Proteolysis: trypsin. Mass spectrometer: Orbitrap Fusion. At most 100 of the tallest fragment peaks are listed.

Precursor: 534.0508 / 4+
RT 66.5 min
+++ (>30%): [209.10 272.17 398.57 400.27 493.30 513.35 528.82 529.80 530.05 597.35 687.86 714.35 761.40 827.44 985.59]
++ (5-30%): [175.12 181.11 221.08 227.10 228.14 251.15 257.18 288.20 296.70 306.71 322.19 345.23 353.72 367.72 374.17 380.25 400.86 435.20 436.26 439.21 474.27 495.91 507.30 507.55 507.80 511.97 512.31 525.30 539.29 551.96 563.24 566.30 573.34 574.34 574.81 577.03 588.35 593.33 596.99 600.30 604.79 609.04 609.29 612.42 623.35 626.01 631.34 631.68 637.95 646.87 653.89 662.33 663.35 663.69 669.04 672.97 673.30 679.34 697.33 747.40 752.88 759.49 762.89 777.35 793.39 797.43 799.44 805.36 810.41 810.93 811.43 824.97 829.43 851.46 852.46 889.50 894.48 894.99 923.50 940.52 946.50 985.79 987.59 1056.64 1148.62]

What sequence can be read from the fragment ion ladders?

The neutral mass calculated from the precursor m/z 534.0508 and charge 4+ is 2132.174 Da.

We read the y series from the C-terminus, starting from water plus a proton (19.018):
y1 175.12: +156.10 = R
y2 272.17: +97.05 = P
y3 400.27: +128.10 = K
y4 513.35: +113.08 = L/I
y5 612.42: +99.07 = V
y6 759.49: +147.07 = F
y8 985.59: +226.10 = possibly E + P (order not shown)
y9 1056.64: +71.05 = A
Going from the last y ion to the whole peptide (MH+): 1076.54 = a gap, not read here

b series, reading in from the N-terminus, initial value a proton (1.007):
b? 600.30: +599.29 = a gap, not read here
b? 714.35: +114.05 = N
b? 827.44: +113.09 = L/I
b? 940.52: +113.08 = L/I
b? 1148.62: +208.10 = possibly A + H (order not shown)

b 940.52 plus y 1056.64 differs from the neutral mass plus two protons by 137.03 = H

Together the steps give [gap 599.29]NLLHA[gap 226.10]FVLKPR, with each open stretch written as its mass. Read L as L or I.

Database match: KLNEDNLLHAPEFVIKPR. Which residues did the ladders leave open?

The gap of 599.29 is KLNED, calculated 599.291.
The gap of 226.10 is PE, calculated 226.095.
The whole peptide comes to 2132.174 Da, against 2132.174 measured.

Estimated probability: 99%
Identified fragments: y1 at 175.12, y2 at 272.17, y3 at 400.27, y4 at 513.35, y4(2+) at 257.18, y5 at 612.42, y5(2+) at 306.71, y6 at 759.49, y6(2+) at 380.25, y8 at 985.59, y8(2+) at 493.30, y9 at 1056.64, y9(2+) at 528.82, y10(2+) at 597.35, y10(3+) at 398.57, y11(2+) at 653.89, y11(3+) at 436.26, y13(3+) at 511.97, y14(2+) at 824.97, y15(2+) at 889.50, y15(3+) at 593.33, y16(2+) at 946.50, y16(3+) at 631.34, y17(3+) at 669.04, b5 at 600.30, b6 at 714.35, b7 at 827.44, b8 at 940.52, b9(2+) at 539.29, b10 at 1148.62, b10(2+) at 574.81, b12(2+) at 687.86, b13(2+) at 761.40, b14(2+) at 810.93, b6-NH3 at 697.33, b7-NH3 at 810.41, b8-NH3 at 923.50, b10-NH3(2+) at 566.30, b12-NH3(2+) at 679.34, b13-NH3(2+) at 752.88, a7 at 799.44, precursor-NH3(4+) at 529.80, HA-CO internal at 181.11, HA internal at 209.10, PE internal at 227.10, LN internal at 228.14, LH internal at 251.15, LHA internal at 322.19, PEF internal at 374.17, HAPE internal at 435.20, y13(3+) M+1 at 512.31, precursor-NH3(4+) M+1 at 530.05, y16(3+) M+1 at 631.68, b14(2+) M+1 at 811.43